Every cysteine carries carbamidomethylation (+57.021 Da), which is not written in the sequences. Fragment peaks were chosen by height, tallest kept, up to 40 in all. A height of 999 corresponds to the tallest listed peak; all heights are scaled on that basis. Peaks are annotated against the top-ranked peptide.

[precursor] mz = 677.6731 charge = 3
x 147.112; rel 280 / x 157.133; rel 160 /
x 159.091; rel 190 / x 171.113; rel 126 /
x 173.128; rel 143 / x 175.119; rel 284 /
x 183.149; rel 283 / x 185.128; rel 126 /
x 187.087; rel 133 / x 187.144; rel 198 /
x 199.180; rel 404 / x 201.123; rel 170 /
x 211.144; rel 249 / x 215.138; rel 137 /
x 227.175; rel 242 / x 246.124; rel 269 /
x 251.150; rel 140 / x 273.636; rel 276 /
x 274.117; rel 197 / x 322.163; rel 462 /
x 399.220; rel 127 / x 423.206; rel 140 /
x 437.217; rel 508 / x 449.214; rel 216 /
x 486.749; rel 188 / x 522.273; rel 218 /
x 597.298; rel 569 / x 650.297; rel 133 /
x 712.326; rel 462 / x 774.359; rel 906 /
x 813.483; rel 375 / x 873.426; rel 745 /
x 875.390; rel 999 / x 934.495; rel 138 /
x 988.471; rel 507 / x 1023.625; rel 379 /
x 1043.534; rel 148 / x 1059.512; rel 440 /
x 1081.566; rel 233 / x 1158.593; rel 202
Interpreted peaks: y1 +R (175.119); y5 (597.298); y6 +D (712.326); y7 +Y (875.390); y8 +L (988.471); y9 +A (1059.512); b4 (449.214); b5++ +P (273.636); b6++ +P (322.163); b7 +M (774.359); b8 +V (873.426); b8++ (437.217); b9++ +V (486.749); b10 +A (1043.534); b10++ (522.273); int. AL-CO (157.133); int. VA (171.113); int. AL (185.128); int. PPPM (423.206)
Best match: HVDPPPMVVALYDYTASR (prob. 0.99)
Modified residues: none
Monoisotopic mass: 2029.9931 Da
Precursor mass error: +2.1 ppm
Intensity explained: 62%
Observed mass: 2029.997 Da

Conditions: Sample origin: Mus musculus. Sample conditions: material: whole brain; genotype: microglia-specific Grb2 knockout (Cx3cr1-Cre Grb2 fl/fl); health: hydrocephalus. The protein sample was treated with trypsin for digestion. Which instrument and fragmentation? Q Exactive Plus and HCD.